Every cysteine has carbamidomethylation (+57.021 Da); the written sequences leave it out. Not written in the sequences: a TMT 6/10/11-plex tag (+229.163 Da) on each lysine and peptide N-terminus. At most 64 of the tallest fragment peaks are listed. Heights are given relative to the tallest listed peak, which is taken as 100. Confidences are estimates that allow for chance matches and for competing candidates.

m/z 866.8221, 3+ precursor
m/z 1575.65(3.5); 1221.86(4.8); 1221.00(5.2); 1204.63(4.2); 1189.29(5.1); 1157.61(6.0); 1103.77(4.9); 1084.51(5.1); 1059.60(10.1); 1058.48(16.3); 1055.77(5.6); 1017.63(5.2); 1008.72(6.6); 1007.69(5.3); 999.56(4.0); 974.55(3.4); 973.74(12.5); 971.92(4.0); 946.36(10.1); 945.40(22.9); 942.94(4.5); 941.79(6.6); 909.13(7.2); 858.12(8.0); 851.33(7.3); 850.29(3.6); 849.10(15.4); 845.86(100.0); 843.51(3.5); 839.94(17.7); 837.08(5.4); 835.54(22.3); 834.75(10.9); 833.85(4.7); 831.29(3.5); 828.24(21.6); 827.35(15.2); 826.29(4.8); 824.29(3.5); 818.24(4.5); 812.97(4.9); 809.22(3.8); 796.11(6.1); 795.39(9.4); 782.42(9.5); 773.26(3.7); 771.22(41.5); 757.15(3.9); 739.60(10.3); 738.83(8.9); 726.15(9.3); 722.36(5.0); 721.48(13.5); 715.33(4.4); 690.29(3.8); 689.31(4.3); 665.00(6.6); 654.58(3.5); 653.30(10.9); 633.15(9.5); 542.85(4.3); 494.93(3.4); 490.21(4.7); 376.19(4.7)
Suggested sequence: QKPGQSPM[+15.9949]LVIYEYNK
Confidence: 99%
Modifications: oxidation on M8; Error: -2.0 ppm; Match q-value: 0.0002; Neutral mass: 2597.444 Da; Residues whose order the peaks leave open: Q1-K2, P3-S6, P7-M8
Assigned peaks:
b10^2	771.22
y5	945.40
y6	1058.48
b11^2	827.35
b9^2	721.48
b13^2	973.74
y3	653.30
y5 13C	946.36
y6 13C	1059.60
y4	782.42
b3-NH3	795.39
b12^2	909.13
b8^2	665.00
y7	1157.61
b6	1084.51
y2	490.21
y1	376.19
b2	715.33
b6^2	542.85

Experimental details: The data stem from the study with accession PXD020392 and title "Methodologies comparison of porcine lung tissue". The sample was taken from Sus scrofa domesticus. The sample: material: lung tissue; tmt mix: control and hydrogen sulfide inhalation lung samples; fraction: fraction 4. Cleaved with trypsin. The measurements used Orbitrap Fusion Lumos as the mass spectrometer and CID for fragmentation. Fragment masses are of low resolution, good to about 0.5 m/z.